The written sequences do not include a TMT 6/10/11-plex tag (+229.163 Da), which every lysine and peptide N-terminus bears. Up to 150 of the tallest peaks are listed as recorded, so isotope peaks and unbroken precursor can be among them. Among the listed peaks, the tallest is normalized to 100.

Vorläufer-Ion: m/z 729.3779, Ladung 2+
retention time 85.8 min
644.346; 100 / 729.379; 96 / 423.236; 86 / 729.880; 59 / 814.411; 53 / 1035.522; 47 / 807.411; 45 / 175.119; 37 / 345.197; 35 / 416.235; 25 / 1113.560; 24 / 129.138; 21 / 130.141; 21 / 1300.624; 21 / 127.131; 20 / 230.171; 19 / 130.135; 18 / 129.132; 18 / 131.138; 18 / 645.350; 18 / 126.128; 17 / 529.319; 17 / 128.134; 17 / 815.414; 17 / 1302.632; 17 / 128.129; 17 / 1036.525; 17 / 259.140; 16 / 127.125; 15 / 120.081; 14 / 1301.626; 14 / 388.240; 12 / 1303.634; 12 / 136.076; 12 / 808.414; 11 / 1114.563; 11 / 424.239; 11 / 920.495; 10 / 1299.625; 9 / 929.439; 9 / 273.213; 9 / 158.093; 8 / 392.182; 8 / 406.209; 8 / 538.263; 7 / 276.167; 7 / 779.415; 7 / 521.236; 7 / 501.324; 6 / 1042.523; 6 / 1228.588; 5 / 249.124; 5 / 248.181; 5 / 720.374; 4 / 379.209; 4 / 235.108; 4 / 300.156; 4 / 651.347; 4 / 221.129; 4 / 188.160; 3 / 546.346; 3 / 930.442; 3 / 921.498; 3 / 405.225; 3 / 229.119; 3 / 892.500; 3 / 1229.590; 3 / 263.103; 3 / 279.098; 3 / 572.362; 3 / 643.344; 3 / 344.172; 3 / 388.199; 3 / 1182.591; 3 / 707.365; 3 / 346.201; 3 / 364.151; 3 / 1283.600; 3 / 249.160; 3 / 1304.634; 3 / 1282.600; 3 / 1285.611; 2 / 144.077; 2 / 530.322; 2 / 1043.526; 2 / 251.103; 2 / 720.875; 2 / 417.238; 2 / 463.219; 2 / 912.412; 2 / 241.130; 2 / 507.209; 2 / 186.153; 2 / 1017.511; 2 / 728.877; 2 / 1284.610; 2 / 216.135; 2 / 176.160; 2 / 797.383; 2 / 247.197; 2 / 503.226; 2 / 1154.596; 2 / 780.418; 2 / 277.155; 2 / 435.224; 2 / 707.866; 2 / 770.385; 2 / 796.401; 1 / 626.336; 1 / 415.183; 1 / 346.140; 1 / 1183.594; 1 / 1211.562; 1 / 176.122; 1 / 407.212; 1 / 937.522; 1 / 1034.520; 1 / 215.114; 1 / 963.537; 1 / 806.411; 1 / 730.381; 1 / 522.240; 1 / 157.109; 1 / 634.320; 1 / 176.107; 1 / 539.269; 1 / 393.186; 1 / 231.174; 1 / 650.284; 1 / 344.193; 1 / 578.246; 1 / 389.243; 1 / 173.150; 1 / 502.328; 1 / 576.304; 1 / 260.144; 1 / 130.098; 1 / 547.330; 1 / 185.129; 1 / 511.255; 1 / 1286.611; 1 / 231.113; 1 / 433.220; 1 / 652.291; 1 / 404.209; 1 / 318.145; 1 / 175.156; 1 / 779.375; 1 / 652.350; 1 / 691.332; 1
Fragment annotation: 644.35 is b4; 729.38 is p^2+; 423.24 is y3; 729.88 is p^2+ M+1; 814.41 is y6; 1035.52 is b7; 807.41 is b5; 175.12 is y1; 345.20 is b1; 416.24 is b2; 1113.56 is y9; 129.14 is tag reporter; 130.14 is tag reporter; 127.13 is tag reporter; 230.17 is whole tag; 130.14 is tag reporter; 129.13 is tag reporter; 131.14 is tag reporter; 645.35 is b4 M+1; 126.13 is tag reporter; 529.32 is b3; 128.13 is tag reporter; 815.41 is y6 M+1; 128.13 is tag reporter; 1036.53 is b7 M+1; 259.14 is y2-NH3; 127.13 is tag reporter; 120.08 is Imm-F; 388.24 is a2; 136.08 is Imm-Y; 808.41 is b5 M+1; 1114.56 is y9 M+1; 424.24 is y3 M+1; 920.50 is b6; 929.44 is y7; 158.09 is y1-NH3; 392.18 is int LDY; 406.21 is y3-NH3; 538.26 is y4; 276.17 is y2; 779.42 is a5; 521.24 is y4-NH3; 501.32 is a3; 1042.52 is y8; 249.12 is int FT; 720.37 is p-H2O^2+; 235.11 is int DF-CO; 300.16 is int ALD; 651.35 is y5; 221.13 is int FT-CO; 930.44 is y7 M+1; 921.50 is b6 M+1; 405.23 is y3-H2O; 229.12 is int LD; 892.50 is a6; 263.10 is int DF; 279.10 is int DY; 1182.59 is b8; 346.20 is b1 M+1; 364.15 is int DFT; 249.16 is int YI-CO; 530.32 is b3 M+1; 1043.53 is y8 M+1; 251.10 is int DY-CO; 720.88 is p-H2O^2+ M+1; 417.24 is b2 M+1; 463.22 is int ALDY; 912.41 is y7-NH3; 507.21 is int DYID; 1017.51 is b7-H2O; 797.38 is y6-NH3; 1154.60 is a8; 780.42 is a5 M+1; 277.16 is int YI; 796.40 is y6-H2O; 626.34 is b4-H2O; 346.14 is int DFT-H2O; 1183.59 is b8 M+1; 176.12 is y1 M+1; 407.21 is y3-NH3 M+1; 730.38 is p^2+ M+2; 522.24 is y4-NH3 M+1; 157.11 is y1-H2O; 634.32 is y5-NH3; 539.27 is y4 M+1; 393.19 is int LDY M+1; 231.17 is whole tag M+1; 389.24 is a2 M+1; 502.33 is a3 M+1; 260.14 is y2-NH3 M+1; 185.13 is int AL; 231.11 is int FT-H2O; 652.35 is y5 M+1
Proposed peptide: DALDYIDFTR (99%)
Modifications: only the fixed ones; Elemental formula: C63[13C]4H101N14[15N]O21; Matched intensity: 87%; Precursor neutral mass: 1456.741 Da; Order not fixed by the main ion series: none

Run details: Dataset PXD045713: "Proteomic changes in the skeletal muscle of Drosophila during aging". Source species: Drosophila melanogaster. Thoraces (50 per sample) homogenised in 8 M urea, LysC/trypsin digestion, TMT 10-plex labelling, pooled, basic pH reverse-phase fractionation, acidic pH C18 nanoLC-MS/MS on Orbitrap Fusion, data-dependent HCD. The sample: run type: fraction series; strain: w1118; material: thorax (skeletal muscle), male; mixed conditions: age 1 week and 8 weeks; fraction: 15. Peptides were produced with trypsin as the protease. MS2 spectra: HCD, acquired on Orbitrap Fusion.